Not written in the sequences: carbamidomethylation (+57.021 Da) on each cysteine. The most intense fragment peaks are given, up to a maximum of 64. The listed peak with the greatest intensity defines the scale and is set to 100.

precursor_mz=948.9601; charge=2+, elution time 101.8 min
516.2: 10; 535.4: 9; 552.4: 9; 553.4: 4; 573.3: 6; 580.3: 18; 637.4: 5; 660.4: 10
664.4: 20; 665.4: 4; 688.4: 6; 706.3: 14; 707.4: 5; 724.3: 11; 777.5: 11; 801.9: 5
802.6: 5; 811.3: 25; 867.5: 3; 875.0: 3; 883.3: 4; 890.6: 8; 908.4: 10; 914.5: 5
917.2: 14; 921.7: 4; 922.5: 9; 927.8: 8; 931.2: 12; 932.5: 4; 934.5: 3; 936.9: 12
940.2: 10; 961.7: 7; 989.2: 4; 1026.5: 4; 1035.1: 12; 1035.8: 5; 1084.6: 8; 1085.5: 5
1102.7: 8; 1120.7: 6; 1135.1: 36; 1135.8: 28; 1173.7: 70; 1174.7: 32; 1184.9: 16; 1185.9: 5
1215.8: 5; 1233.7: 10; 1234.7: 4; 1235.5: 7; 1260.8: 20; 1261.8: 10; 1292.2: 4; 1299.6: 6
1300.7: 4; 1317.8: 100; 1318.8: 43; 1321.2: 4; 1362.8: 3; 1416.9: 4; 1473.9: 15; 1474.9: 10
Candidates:
#1 YLM[Oxidation]GVGSPDALIECSIR	secure, 99%
Mods: oxidation on M3
Share of listed intensity explained: 64%
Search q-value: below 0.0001
Source protein: Queuine tRNA-ribosyltransferase (tgt, A6QHI1)
Precursor neutral mass: 1895.906 Da
Residues whose order the peaks leave open: P8-D9, C14-R17
Fragment annotation:
516.2: 10 = unknown; 535.4: 9 = y4; 552.4: 9 = a5; 553.4: 4 = unknown; 573.3: 6 = unknown; 580.3: 18 = b5; 637.4: 5 = b6; 660.4: 10 = unknown
664.4: 20 = y5; 665.4: 4 = y5 isotope; 688.4: 6 = unknown; 706.3: 14 = b7-H2O; 707.4: 5 = b7-H2O isotope; 724.3: 11 = b7; 777.5: 11 = y6; 801.9: 5 = unknown
802.6: 5 = unknown; 811.3: 25 = y15++; 867.5: 3 = y16++; 875.0: 3 = unknown; 883.3: 4 = unknown; 890.6: 8 = y7; 908.4: 10 = unknown; 914.5: 5 = unknown
917.2: 14 = unknown; 921.7: 4 = unknown; 922.5: 9 = unknown; 927.8: 8 = unknown; 931.2: 12 = unknown; 932.5: 4 = unknown; 934.5: 3 = unknown; 936.9: 12 = unknown
940.2: 10 = p-H2O++; 961.7: 7 = y8; 989.2: 4 = unknown; 1026.5: 4 = unknown; 1035.1: 12 = unknown; 1035.8: 5 = unknown; 1084.6: 8 = unknown; 1085.5: 5 = unknown
1102.7: 8 = b11-H2O; 1120.7: 6 = b11; 1135.1: 36 = unknown; 1135.8: 28 = unknown; 1173.7: 70 = y10; 1174.7: 32 = y10 isotope; 1184.9: 16 = unknown; 1185.9: 5 = unknown
1215.8: 5 = b12-H2O; 1233.7: 10 = b12; 1234.7: 4 = b12 isotope; 1235.5: 7 = unknown; 1260.8: 20 = y11; 1261.8: 10 = y11 isotope; 1292.2: 4 = unknown; 1299.6: 6 = unknown
1300.7: 4 = unknown; 1317.8: 100 = y12; 1318.8: 43 = y12 isotope; 1321.2: 4 = unknown; 1362.8: 3 = b13; 1416.9: 4 = y13; 1473.9: 15 = y14; 1474.9: 10 = y14 isotope

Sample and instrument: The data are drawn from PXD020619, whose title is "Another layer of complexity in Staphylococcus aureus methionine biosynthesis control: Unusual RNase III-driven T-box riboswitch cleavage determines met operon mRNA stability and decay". Sampled organism(s): Staphylococcus aureus subsp. aureus str. Newman. Sample details: strain: Newman; material: cells; medium: chemically defined medium without methionine; treatment: methionine addition after methionine deprivation; dose: 10 mM methionine; time: 60 min after methionine addition; method: Orbitrap Elite, label-free. Digestion of the proteins employed trypsin. Peptide fragmentation: CID. Fragment tolerance: 0.5 m/z.